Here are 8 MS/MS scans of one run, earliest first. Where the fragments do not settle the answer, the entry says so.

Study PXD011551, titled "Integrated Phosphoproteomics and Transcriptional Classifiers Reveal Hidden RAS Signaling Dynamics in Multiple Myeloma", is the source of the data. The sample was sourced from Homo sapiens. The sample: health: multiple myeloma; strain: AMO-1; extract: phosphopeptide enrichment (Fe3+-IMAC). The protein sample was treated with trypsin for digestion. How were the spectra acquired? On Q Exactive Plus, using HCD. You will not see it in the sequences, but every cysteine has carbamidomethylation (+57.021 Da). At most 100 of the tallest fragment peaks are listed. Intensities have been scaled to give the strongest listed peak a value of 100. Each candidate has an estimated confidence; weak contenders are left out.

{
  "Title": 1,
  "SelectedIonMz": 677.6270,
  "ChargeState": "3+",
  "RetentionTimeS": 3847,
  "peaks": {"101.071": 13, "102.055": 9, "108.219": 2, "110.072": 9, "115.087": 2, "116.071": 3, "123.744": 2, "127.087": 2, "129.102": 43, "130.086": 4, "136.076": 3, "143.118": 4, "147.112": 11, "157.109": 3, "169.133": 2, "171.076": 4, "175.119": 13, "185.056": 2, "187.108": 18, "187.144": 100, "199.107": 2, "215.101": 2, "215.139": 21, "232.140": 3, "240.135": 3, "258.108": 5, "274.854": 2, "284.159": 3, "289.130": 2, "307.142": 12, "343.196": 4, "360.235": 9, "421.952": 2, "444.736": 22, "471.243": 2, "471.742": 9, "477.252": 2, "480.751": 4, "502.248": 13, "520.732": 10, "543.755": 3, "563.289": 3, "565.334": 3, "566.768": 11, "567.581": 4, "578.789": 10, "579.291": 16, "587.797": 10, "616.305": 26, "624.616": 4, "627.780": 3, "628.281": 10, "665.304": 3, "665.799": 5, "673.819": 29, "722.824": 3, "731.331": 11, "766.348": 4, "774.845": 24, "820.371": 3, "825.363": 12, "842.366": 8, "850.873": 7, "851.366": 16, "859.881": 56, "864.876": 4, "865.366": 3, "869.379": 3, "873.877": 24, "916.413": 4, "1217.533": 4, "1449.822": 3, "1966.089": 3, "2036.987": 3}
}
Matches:
* TLS[+79.9663]TSDDVEDRENEKGR - 90%
* TLST[+79.9663]SDDVEDRENEKGR - 5%
Modifications: phosphorylation on S3
Chemical formula: C76H128N25O38P
From protein: Exocyst complex component 4 (EXOC4, Q96A65)
Precursor neutral mass: 2029.859 Da
Matched peaks for the first candidate: imm(E) = 102.055, y1-H2O = 157.109, y1 = 175.119, internal DV-CO = 187.108, a2 = 187.144, internal DV = 215.101, b2 = 215.139, y2 = 232.140, b3-H3PO4 = 284.159, y3 = 360.235, y7++ = 444.736, y8++ = 502.248, y9++ = 566.768, y10++ = 616.305, y11-NH3++ = 665.304, y11++ = 673.819, y12++ = 731.331, y13++ = 774.845, y14++ = 825.363, y15-H3PO4++ = 859.881

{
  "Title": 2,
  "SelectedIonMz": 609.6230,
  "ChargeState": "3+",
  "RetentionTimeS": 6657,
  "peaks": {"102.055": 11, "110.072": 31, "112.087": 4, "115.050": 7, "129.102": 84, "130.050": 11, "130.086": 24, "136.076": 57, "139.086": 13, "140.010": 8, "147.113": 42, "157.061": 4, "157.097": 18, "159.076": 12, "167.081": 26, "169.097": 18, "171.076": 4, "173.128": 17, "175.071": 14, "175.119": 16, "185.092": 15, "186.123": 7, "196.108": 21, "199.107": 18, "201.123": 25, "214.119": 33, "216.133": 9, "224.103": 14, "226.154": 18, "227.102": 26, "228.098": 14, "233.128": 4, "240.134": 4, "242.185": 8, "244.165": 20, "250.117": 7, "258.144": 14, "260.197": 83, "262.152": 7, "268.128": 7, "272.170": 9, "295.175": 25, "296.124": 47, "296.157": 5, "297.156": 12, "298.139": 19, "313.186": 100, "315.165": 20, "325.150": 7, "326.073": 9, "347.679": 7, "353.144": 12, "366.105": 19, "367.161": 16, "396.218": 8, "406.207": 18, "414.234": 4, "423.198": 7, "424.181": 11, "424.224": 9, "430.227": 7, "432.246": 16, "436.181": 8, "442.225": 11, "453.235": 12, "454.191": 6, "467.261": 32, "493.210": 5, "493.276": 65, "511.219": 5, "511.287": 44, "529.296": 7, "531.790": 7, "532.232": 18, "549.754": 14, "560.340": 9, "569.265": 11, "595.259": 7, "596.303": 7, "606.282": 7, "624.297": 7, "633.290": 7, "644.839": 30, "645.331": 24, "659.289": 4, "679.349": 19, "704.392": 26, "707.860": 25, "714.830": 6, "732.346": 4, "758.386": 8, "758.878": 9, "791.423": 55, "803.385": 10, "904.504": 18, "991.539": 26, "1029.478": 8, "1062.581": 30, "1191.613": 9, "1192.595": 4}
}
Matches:
* GGVTGS[+79.9663]PEASISGSKGDLK - 99%
Modifications: phosphorylation on S6
Chemical formula: C72H124N21O32P
From protein: Neuroblast differentiation-associated protein AHNAK (AHNAK, Q09666)
Precursor neutral mass: 1825.847 Da
Matched peaks: imm(E) = 102.055, b2 = 115.050, y1-H2O = 129.102, y1-NH3 = 130.086, y1 = 147.113, a3 = 186.123, b3-H2O = 196.108, b3 = 214.119, internal GVT-H2O = 240.134, y2-H2O = 242.185, internal GVT = 258.144, y2 = 260.197, b4-H2O = 297.156, internal PEA = 298.139, b4 = 315.165, internal TGS[+79.9663] = 326.073, y8++ = 396.218, y4-H2O = 414.234, y4 = 432.246, y11++ = 531.790, y5 = 560.340, y12++ = 596.303, y13++ = 644.839, y14-H3PO4++ = 679.349, y7 = 704.392, y15-H3PO4++ = 707.860, y16-H3PO4++ = 758.386, y8 = 791.423, y9 = 904.504, y10 = 991.539, y11 = 1062.581, y12 = 1191.613

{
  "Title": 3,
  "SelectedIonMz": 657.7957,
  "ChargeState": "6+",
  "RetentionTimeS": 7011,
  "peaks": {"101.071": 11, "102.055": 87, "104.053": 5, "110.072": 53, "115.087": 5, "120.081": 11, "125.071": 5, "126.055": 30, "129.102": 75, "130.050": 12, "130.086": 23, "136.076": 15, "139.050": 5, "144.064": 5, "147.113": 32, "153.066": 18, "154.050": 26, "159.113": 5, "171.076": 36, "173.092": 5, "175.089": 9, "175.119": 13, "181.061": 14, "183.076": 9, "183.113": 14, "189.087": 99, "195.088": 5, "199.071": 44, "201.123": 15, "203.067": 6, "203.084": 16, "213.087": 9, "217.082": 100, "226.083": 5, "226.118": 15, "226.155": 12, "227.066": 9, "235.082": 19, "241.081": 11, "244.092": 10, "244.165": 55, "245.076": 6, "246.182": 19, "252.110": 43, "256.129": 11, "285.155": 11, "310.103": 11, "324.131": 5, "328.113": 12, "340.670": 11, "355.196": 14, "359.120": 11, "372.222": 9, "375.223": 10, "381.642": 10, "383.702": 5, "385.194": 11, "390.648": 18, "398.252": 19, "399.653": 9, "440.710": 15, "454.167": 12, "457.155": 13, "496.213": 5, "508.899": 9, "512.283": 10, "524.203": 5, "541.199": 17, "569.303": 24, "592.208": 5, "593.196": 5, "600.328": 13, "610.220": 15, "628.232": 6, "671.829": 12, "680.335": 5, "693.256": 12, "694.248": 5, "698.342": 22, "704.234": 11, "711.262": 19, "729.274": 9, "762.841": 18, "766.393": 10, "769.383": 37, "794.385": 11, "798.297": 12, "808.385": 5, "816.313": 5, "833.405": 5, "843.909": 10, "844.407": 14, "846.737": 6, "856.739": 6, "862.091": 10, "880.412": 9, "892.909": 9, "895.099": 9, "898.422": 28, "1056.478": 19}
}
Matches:
* NHSDSSTSES[+79.9663]EVSSVSPLKNKHPDEDAVEAEGHEVK - 40%
* NHSDSSTSESEVSSVS[+79.9663]PLKNKHPDEDAVEAEGHEVK - 25%
* NHSDSSTS[+79.9663]ESEVSSVSPLKNKHPDEDAVEAEGHEVK - 10%
* NHSDSSTSESEVS[+79.9663]SVSPLKNKHPDEDAVEAEGHEVK - 5%
* anything else - 20%
Precursor neutral mass: 3940.731 Da
Matched peaks for the first candidate: imm(E) = 102.055, imm(H) = 110.072, y1-H2O = 129.102, y1-NH3 = 130.086, y1 = 147.113, b2-NH3 = 235.082, y2 = 246.182, b2 = 252.110, y5++ = 285.155, internal EGH = 324.131, y6-H2O++ = 340.670, y3 = 375.223, y7++ = 385.194, b8-H2O++ = 399.653, y8-H2O++ = 440.710, b4 = 454.167, internal PDED = 457.155, y14+++ = 508.899, y4 = 512.283, b5 = 541.199, y5 = 569.303, b6-H2O = 610.220, b6 = 628.232, y6-H2O = 680.335, y6 = 698.342, b7-H2O = 711.262, b7 = 729.274, y14++ = 762.841, y7 = 769.383, b8-H2O = 798.297, b8 = 816.313, y8-H2O = 880.412, y8 = 898.422

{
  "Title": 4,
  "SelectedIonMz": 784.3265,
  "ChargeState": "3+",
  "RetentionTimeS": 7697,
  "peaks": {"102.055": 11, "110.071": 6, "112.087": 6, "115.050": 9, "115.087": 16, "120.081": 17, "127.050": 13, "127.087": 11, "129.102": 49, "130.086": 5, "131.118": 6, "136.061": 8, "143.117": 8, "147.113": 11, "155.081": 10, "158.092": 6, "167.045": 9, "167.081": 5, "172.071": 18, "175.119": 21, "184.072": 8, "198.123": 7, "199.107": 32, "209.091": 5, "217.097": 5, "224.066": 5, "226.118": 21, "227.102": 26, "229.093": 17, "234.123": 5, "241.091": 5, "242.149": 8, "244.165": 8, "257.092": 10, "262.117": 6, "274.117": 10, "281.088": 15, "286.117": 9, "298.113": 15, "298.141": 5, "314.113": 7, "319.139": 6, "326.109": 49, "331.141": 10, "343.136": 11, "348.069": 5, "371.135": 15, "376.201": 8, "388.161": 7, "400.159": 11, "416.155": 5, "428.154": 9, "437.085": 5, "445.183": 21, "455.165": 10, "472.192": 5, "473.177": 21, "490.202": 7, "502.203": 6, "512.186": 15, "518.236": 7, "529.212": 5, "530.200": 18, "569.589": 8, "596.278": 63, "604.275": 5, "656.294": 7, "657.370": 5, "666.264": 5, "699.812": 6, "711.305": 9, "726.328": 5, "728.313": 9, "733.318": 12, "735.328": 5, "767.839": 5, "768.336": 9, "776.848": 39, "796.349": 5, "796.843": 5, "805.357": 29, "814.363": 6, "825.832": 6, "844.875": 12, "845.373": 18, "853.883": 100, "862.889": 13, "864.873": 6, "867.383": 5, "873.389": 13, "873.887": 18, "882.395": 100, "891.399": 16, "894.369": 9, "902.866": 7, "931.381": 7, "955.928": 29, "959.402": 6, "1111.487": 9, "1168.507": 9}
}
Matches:
* GGGGNFGPGPGSNFRGGS[+79.9663]DGYGSGR - 95%
Modifications: phosphorylation on S18
Chemical formula: C94H136N33O37P
From protein: Heterogeneous nuclear ribonucleoproteins A2/B1 (HNRNPA2B1, P22626)
Precursor neutral mass: 2349.958 Da
Matched peaks: imm(R-NH3) = 112.087, b2 = 115.050, imm(F) = 120.081, internal GP-CO = 127.087, internal GP = 155.081, y1-NH3 = 158.092, b3 = 172.071, y1 = 175.119, b4 = 229.093, internal NF-CO = 234.123, internal NF = 262.117, internal GGGN = 286.117, internal GNF = 319.139, b5-NH3 = 326.109, b5 = 343.136, b6-H2O = 472.192, b6-NH3 = 473.177, b6 = 490.202, b7-H2O = 529.212, b7-NH3 = 530.200, y6 = 596.278, y13-H3PO4++ = 656.294, b16-H2O++ = 699.812, y7 = 711.305, y15-H3PO4++ = 728.313, y16-H3PO4++ = 776.848, y17-H3PO4++ = 805.357, y16++ = 825.832, y18-H3PO4++ = 853.883, y19-H3PO4++ = 882.395, y10-H3PO4 = 894.369, y18++ = 902.866, y19++ = 931.381, y20-H3PO4++ = 955.928

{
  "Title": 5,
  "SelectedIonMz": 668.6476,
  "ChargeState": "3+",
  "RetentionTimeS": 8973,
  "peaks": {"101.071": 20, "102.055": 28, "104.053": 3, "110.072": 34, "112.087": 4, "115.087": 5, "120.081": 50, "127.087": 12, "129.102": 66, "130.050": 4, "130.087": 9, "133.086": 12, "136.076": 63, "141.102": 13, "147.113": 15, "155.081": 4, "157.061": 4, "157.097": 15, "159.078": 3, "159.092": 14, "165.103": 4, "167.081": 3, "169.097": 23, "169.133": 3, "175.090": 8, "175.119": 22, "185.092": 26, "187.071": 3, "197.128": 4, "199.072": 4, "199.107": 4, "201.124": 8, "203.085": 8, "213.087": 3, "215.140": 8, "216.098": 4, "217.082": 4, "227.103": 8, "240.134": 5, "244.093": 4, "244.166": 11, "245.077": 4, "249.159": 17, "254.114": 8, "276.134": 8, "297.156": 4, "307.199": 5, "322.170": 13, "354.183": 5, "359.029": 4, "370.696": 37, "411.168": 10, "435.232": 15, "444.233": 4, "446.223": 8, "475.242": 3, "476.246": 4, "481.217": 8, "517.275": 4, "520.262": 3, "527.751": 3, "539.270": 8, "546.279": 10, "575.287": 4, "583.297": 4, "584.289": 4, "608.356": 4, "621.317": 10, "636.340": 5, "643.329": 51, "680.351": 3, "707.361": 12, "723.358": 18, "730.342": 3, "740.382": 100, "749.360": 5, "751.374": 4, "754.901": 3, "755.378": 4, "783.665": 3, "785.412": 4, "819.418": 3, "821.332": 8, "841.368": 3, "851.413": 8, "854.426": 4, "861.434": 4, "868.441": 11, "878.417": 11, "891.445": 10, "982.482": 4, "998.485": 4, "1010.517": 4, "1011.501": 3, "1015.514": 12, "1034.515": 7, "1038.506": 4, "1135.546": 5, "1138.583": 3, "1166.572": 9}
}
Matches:
* SPS[+79.9663]QGRQPAFQPPAWNR - 90%
* S[+79.9663]PSQGRQPAFQPPAWNR - 5%
Modifications: phosphorylation on S3
Chemical formula: C85H127N28O27P
From protein: Bridge-like lipid transfer protein family member 3A (BLTP3A, Q6BDS2)
Precursor neutral mass: 2002.921 Da
Matched peaks for the first candidate: imm(Q) = 101.071, imm(R-NH3) = 112.087, imm(F) = 120.081, internal PA-CO = 141.102, a2 = 157.097, imm(W) = 159.092, b2-H2O = 167.081, internal PA = 169.097, y1 = 175.119, b2 = 185.092, b3-H3PO4 = 254.114, internal FQ = 276.134, internal QPA = 297.156, y5++ = 322.170, y6++ = 370.696, b7++ = 411.168, b9-H3PO4++ = 446.223, y3 = 475.242, y4 = 546.279, y5 = 643.329, b7-H3PO4 = 723.358, y6 = 740.382, b7 = 821.332, y7-NH3 = 851.413, y15-H3PO4++ = 861.434, y7 = 868.441, b9-H3PO4 = 891.445, y8-NH3 = 998.485, y8 = 1015.514, b10-H3PO4 = 1038.506, b11-H3PO4 = 1166.572

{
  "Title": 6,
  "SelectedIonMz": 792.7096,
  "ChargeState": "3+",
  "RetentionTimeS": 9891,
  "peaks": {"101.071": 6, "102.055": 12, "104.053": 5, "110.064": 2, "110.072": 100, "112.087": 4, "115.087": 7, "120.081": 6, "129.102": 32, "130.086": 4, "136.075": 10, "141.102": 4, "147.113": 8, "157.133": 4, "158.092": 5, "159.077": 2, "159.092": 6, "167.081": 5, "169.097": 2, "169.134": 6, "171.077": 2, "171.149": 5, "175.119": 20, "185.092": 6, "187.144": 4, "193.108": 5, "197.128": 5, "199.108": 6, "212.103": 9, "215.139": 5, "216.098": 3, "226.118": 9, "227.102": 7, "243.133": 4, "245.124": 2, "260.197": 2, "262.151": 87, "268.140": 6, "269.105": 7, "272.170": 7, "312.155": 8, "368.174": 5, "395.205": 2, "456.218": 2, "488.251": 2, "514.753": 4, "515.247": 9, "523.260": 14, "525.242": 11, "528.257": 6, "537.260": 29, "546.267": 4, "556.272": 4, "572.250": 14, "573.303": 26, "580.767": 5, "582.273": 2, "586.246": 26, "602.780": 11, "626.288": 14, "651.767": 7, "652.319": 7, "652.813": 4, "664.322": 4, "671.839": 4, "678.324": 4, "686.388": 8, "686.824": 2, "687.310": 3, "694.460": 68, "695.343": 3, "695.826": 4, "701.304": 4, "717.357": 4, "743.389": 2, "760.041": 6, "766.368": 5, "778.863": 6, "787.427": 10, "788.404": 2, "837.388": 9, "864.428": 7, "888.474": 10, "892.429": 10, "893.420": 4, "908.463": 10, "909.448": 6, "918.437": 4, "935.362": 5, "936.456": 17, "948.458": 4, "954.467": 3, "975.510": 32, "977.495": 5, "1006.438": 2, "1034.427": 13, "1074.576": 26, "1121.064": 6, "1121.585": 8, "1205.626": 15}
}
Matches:
* [-17.0265]-QRSTS[+79.9663]TPNVHMVSTTLPVDSR - 45%
* [-17.0265]-QRSTST[+79.9663]PNVHMVSTTLPVDSR - 45%
From protein: RAF proto-oncogene serine/threonine-protein kinase (RAF1, P04049)
Precursor neutral mass: 2375.107 Da
Matched peaks for the first candidate: imm(Q) = 101.071, imm(M) = 104.053, imm(H) = 110.072, imm(R-NH3) = 112.087, y1-NH3 = 158.092, internal PV-CO = 169.134, y1 = 175.119, internal TL-CO = 187.144, internal PV = 197.128, internal TP = 199.108, internal PN = 212.103, internal TL = 215.139, y2-NH3 = 245.124, y2 = 262.151, b2 = 268.140, internal HM = 269.105, internal PVD = 312.155, internal VHM = 368.174, b4 = 456.218, y9++ = 488.251, b5-H3PO4 = 525.242, b10-H3PO4++ = 537.260, y5-NH3 = 556.272, y5 = 573.303, b10++ = 586.246, b11-H3PO4++ = 602.780, b6-H3PO4 = 626.288, b11++ = 651.767, b12-H3PO4++ = 652.319, y12++ = 671.839, y6 = 686.388, b13-H3PO4++ = 695.826, b12++ = 701.304, p-H3PO4+++ = 760.041, y7 = 787.427, b8-H3PO4 = 837.388, y8 = 888.474, b8 = 935.362, b9-H3PO4 = 936.456, y9 = 975.510, a9 = 1006.438, b9 = 1034.427, y10 = 1074.576, y11 = 1205.626

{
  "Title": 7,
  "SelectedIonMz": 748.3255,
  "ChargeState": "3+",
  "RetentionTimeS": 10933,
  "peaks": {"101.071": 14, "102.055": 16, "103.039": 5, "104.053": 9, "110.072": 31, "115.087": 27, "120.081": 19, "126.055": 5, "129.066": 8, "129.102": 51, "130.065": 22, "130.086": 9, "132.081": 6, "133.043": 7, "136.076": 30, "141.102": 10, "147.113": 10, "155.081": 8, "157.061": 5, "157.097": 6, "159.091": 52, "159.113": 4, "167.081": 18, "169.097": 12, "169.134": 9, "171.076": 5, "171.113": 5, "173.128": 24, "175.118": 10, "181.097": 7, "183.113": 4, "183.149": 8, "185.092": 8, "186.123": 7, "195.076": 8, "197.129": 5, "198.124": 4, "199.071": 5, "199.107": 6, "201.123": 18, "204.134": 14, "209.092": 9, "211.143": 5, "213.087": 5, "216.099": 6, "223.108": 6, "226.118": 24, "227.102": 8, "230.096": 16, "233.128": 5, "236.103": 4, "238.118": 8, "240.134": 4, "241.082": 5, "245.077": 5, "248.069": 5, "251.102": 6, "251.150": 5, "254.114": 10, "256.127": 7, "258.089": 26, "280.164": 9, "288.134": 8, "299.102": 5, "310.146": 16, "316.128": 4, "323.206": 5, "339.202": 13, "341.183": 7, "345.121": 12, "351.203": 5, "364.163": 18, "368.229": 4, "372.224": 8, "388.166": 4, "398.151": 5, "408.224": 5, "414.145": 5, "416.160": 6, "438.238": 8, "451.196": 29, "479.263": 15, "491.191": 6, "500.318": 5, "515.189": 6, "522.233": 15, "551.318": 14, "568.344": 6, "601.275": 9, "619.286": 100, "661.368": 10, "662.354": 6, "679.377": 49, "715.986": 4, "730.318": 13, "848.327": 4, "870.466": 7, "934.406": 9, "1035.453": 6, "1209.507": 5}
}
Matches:
* SLAS[+79.9663]PLQPCSSTWEPASCGK - 95%
Modifications: phosphorylation on S4
Chemical formula: C91H144N25O35PS2
From protein: Transcriptional activator Myb (MYB, P10242)
Precursor neutral mass: 2241.955 Da
Matched peaks: imm(Q) = 101.071, imm(E) = 102.055, y1-H2O = 129.102, y1-NH3 = 130.086, imm(C(cam)) = 133.043, y1 = 147.113, imm(W) = 159.091, a2 = 173.128, b2-H2O = 183.113, y2-H2O = 186.123, b2 = 201.123, y2 = 204.134, internal PAS-H2O = 238.118, internal PAS = 256.127, y6++ = 310.146, internal PLQ = 339.202, b4-H3PO4 = 341.183, internal PCS = 345.121, y3 = 364.163, internal PASC = 416.160, b5-H3PO4 = 438.238, y4 = 451.196, y5 = 522.233, b6-H3PO4 = 551.318, y6-H2O = 601.275, y6 = 619.286, b7-H3PO4 = 679.377, y7-H2O = 730.318, y8 = 934.406, y9 = 1035.453, y11 = 1209.507

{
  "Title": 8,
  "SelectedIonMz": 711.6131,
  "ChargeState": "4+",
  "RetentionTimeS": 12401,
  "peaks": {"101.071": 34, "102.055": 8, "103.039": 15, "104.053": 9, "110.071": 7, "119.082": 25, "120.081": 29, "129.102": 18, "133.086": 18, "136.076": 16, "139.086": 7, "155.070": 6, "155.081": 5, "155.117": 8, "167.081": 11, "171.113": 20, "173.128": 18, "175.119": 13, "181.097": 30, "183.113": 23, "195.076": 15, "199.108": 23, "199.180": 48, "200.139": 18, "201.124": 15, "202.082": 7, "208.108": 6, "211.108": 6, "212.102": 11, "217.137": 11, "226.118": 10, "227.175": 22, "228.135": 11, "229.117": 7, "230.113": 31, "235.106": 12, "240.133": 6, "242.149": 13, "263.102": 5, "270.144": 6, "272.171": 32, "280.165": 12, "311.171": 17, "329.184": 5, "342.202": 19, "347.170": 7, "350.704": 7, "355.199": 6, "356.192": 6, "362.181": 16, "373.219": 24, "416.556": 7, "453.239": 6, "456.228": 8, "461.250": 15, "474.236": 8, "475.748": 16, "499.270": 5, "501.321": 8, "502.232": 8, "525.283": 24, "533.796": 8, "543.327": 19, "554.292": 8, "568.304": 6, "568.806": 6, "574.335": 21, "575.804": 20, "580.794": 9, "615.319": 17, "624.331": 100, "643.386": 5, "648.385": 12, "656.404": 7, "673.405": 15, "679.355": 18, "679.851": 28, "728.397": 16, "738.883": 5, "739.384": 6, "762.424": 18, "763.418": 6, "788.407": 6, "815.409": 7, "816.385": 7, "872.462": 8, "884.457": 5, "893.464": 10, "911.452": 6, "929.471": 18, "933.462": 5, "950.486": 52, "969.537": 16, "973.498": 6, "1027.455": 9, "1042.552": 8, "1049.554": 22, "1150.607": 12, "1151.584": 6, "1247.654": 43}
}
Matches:
* LLDFGS[+79.9663]LSNLQVTQPTVGMNFKTPR - 70%
* LLDFGSLS[+79.9663]NLQVTQPTVGMNFKTPR - 30%
From protein: Small ribosomal subunit protein eS17 (RPS17, P08708)
Precursor neutral mass: 2842.423 Da
Matched peaks for the first candidate: imm(Q) = 101.071, imm(M) = 104.053, imm(F) = 120.081, internal PT-CO = 171.113, internal LS-CO = 173.128, y1 = 175.119, internal PT-H2O = 181.097, internal LS-H2O = 183.113, internal PT = 199.108, a2 = 199.180, internal NL-CO = 200.139, internal LS = 201.124, internal SN = 202.082, internal TQ-H2O = 212.102, internal QP = 226.118, b2 = 227.175, internal NL = 228.135, internal LD = 229.117, internal TQ = 230.113, internal DF-CO = 235.106, internal LQ = 242.149, internal DF = 263.102, y2 = 272.171, b3 = 342.202, internal PTVG = 355.199, y3-NH3 = 356.192, y3 = 373.219, y11+++ = 416.556, y8++ = 475.748, y9++ = 525.283, y10++ = 575.804, b6-H3PO4 = 615.319, y11++ = 624.331, y5 = 648.385, y12-H2O++ = 679.355, y12-NH3++ = 679.851, b7-H3PO4 = 728.397, y13++ = 738.883, y13++ isotope = 739.384, y6 = 762.424, y7 = 893.464, b9-H3PO4 = 929.471, y8-NH3 = 933.462, y8 = 950.486, b9 = 1027.455, b10-H3PO4 = 1042.552, y9 = 1049.554, y10 = 1150.607, y11 = 1247.654